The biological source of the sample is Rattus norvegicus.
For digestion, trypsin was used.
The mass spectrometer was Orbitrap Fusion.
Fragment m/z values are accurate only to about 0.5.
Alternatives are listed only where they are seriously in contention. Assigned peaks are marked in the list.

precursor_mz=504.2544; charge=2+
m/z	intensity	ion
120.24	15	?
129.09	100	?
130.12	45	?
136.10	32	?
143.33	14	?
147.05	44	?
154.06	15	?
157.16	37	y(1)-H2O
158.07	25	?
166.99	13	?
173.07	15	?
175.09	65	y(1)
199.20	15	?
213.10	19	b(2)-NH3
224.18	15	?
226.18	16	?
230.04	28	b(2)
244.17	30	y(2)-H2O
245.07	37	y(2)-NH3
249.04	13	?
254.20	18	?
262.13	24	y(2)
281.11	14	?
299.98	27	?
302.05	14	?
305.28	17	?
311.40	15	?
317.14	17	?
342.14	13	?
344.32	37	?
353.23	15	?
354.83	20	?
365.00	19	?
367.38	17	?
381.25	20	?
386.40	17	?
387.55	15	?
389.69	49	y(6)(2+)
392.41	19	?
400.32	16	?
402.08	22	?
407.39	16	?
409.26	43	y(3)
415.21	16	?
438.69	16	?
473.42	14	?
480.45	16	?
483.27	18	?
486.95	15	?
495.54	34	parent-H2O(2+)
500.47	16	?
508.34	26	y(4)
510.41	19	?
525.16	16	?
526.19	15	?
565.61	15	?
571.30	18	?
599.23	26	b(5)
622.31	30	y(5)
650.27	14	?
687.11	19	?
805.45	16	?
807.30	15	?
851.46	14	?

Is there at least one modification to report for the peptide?
No, none.

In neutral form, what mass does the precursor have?
By the relation M = (m/z − 1.00728) × 2, M is 1006.494 Da.

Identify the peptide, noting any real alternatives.
#1 NDRNVFSR (prob. 99%)

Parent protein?
Kinesin-like protein KIF21B (Kif21b, F1M5N7), residues 1245 to 1252.

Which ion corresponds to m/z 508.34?
The signal at m/z 508.34 is annotated y(4): the last 4 residues (VFSR), charge 1+.

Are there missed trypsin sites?
missed=1; after R3.

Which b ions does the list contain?
b2 and b5.